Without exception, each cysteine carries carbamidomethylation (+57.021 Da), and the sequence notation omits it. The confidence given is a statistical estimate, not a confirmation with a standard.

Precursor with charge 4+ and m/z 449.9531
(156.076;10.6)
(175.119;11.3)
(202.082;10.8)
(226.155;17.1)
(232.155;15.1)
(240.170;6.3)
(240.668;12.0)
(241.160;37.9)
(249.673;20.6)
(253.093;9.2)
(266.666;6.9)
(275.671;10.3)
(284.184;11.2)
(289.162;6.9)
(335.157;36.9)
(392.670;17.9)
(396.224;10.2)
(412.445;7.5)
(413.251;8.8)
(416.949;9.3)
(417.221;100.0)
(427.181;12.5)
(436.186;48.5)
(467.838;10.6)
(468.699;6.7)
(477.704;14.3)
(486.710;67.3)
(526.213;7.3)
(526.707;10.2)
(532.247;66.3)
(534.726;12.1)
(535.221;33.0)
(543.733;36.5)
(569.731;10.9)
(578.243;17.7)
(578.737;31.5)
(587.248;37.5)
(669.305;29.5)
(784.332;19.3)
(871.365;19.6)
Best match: KKS(+79.97)SISNTSDHDGANR (low); else KKSS(+79.97)ISNTSDHDGANR (very low); else KKSSIS(+79.97)NTSDHDGANR (very low)
Same sequence; the site is what is uncertain.
Precursor neutral mass: 1795.783 Da
Ion assignments, taking the likeliest candidate: 175.12 y(1) | 202.08 SN internal | 240.17 b(2)-NH3 | 253.09 DH internal | 289.16 y(2) | 335.16 y(6)(2+) | 392.67 y(7)(2+) | 413.25 b(4)-H3PO4 | 417.22 y(4) | 427.18 y(8)-H2O(2+) | 436.19 y(8)(2+) | 477.70 y(9)-H2O(2+) | 486.71 y(9)(2+) | 532.25 y(5) | 534.73 y(10)-H2O(2+) | 535.22 y(10)-NH3(2+) | 543.73 y(10)(2+) | 578.24 y(11)-H2O(2+) | 578.74 y(11)-NH3(2+) | 587.25 y(11)(2+) | 669.31 y(6) | 784.33 y(7) | 871.37 y(8)

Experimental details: Organisms in this study: Saccharomyces cerevisiae and Homo sapiens. Sample conditions: extract: phosphopeptides (Fe(III)-IMAC enrichment). Source instrument: Orbitrap Fusion Lumos.